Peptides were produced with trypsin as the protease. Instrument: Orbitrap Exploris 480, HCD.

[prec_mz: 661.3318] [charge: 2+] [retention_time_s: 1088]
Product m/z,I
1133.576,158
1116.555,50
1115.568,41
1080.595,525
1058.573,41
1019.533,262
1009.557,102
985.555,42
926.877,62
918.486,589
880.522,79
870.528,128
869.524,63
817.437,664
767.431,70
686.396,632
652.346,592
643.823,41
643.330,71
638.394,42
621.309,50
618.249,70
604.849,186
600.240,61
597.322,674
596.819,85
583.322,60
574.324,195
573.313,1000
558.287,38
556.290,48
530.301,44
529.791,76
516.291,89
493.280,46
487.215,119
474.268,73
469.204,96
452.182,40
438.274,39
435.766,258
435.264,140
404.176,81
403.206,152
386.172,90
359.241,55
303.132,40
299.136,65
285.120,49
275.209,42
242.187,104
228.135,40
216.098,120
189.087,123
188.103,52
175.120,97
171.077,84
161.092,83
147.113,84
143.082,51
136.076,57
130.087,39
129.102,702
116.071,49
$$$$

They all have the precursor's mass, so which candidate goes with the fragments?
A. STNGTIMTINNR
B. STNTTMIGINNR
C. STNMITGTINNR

It's B: STNTTMIGINNR. Matches (b and y ions) = 7 for A, 12 for B and 7 for C.

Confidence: 0.99
What each peak is:
m/z 573.313: y5
m/z 817.437: y7
m/z 686.396: y6
m/z 918.486: y8
m/z 1019.533: y9
m/z 1133.576: y10
m/z 403.206: y3
m/z 189.087: b2
m/z 216.098: TN internal
m/z 487.215: b5-H2O
m/z 175.120: y1
m/z 386.172: b4-H2O
m/z 516.291: y4
m/z 171.077: b2-H2O
m/z 161.092: a2
m/z 404.176: b4
m/z 188.103: TN-CO internal
m/z 1116.555: y10-NH3
m/z 285.120: b3-H2O
m/z 556.290: y5-NH3
m/z 1115.568: y10-H2O
m/z 303.132: b3
m/z 228.135: IN internal
m/z 558.287: y10-H2O++
Likely co-fragmented peptide: LKAELESLYKK/2 at m/z 661.39, with y1 147.113, b2 242.187, y2 275.209, y3 438.274, y5 638.394, y6 767.431, y7 880.522, y8 1009.557, y9 1080.595